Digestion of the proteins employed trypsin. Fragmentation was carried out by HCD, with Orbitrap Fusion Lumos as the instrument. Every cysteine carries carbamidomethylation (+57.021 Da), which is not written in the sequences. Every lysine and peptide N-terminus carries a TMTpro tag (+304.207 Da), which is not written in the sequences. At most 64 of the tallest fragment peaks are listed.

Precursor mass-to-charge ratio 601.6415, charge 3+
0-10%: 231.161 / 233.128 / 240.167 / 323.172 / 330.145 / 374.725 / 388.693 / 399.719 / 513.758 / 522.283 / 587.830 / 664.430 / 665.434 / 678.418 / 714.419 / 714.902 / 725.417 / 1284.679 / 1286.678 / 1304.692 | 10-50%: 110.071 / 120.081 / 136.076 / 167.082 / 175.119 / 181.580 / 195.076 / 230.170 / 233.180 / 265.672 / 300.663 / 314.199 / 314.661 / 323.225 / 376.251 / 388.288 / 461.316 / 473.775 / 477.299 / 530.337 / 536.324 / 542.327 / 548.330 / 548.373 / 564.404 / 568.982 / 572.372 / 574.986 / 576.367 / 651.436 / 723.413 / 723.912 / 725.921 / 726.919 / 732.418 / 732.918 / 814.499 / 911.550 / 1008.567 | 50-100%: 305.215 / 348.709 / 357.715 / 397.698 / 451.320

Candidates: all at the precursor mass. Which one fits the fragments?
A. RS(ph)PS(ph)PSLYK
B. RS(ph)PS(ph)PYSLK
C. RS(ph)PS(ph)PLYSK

Answer B: RS(ph)PS(ph)PYSLK. A count of matched b and y ions gives 6 for A, 8 for B and 6 for C.

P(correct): 99%
Fragment assignments: 397.698 b4-H3PO4++; 451.320 y1; 305.215 cleaved tag; 911.550 y5; 265.672 b2-H3PO4++; 651.436 y3; 530.337 b2-H3PO4; 314.661 b2++; 564.404 y2; 568.982 p-H3PO4+++; 136.076 imm Y; 814.499 y4; 314.199 b3-H3PO4++; 461.316 b1; 231.161 b1++